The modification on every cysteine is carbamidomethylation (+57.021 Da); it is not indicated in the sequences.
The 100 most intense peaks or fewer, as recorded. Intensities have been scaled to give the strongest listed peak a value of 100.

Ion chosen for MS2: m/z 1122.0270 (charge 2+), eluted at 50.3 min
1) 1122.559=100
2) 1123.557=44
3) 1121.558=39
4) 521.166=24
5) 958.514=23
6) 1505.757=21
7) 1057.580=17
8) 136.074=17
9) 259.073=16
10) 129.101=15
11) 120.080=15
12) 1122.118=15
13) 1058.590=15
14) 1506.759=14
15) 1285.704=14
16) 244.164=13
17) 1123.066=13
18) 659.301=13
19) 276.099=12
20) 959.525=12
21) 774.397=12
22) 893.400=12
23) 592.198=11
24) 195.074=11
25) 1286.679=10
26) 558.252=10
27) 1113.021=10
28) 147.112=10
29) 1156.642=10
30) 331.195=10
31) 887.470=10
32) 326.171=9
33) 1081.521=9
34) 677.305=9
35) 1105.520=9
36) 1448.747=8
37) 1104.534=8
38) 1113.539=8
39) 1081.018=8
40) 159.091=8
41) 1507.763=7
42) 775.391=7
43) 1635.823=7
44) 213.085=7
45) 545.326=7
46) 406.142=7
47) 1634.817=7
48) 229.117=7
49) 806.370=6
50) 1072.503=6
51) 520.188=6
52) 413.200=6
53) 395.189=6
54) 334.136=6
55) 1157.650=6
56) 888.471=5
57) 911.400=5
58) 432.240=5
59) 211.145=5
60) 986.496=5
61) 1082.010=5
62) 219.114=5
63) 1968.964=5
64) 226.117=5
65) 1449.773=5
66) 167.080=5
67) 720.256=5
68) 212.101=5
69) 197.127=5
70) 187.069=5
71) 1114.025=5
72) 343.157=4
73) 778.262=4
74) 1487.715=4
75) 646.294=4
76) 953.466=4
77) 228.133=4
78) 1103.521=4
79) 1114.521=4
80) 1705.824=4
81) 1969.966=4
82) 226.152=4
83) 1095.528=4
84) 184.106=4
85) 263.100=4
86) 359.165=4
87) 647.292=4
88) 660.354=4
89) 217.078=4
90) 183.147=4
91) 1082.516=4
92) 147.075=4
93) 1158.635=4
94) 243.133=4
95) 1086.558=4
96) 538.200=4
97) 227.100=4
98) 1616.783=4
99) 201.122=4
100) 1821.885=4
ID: QM(ox)FDAEGYEVVAINDLTSPK, probability 99%
PTMs: oxidation on M2; Calculated monoisotopic mass: 2242.0464 Da; Precursor error: -3.1 ppm; Share of listed intensity explained: 46%; Cleavages seen: 17 of 19
Fragment matches: 120.080 = immonium F, 129.101 = y1-H2O, 136.074 = immonium Y, 147.112 = y1, 187.069 = internal DA, 201.122 = internal EV-CO, 212.101 = b2-CH4SO, 226.152 = y2-H2O, 228.133 = internal IN, 229.117 = internal EV, 244.164 = y2, 259.073 = b2-NH3, 263.100 = internal FD, 276.099 = b2, 331.195 = y3, 334.136 = internal FDA, 343.157 = internal IND, 406.142 = b3-NH3, 432.240 = y4, 520.188 = b4-H2O, 521.166 = b4-NH3, 538.200 = b4, 545.326 = y5, 592.198 = b5-NH3, 660.354 = y6, 720.256 = b6-H2O, 774.397 = y7, 778.262 = b7-NH3, 887.470 = y8, 888.471 = y8 isotope, 958.514 = y9, 959.525 = y9 isotope, 1057.580 = y10, 1058.590 = y10 isotope, 1113.021 = parent-H2O++, 1156.642 = y11, 1157.650 = y11 isotope, 1285.704 = y12, 1448.747 = y13, 1505.757 = y14, 1506.759 = y14 isotope, 1507.763 = y14 2nd isotope, 1616.783 = y15-H2O, 1634.817 = y15, 1635.823 = y15 isotope, 1705.824 = y16

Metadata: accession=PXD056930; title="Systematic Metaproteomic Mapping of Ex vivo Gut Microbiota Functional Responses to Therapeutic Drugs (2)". Sample details: organism: human gut metagenome; material: feces (ex vivo cultured gut microbiota). The protease here was trypsin. Instrument used: Orbitrap Exploris 480. Fragmentation used: HCD.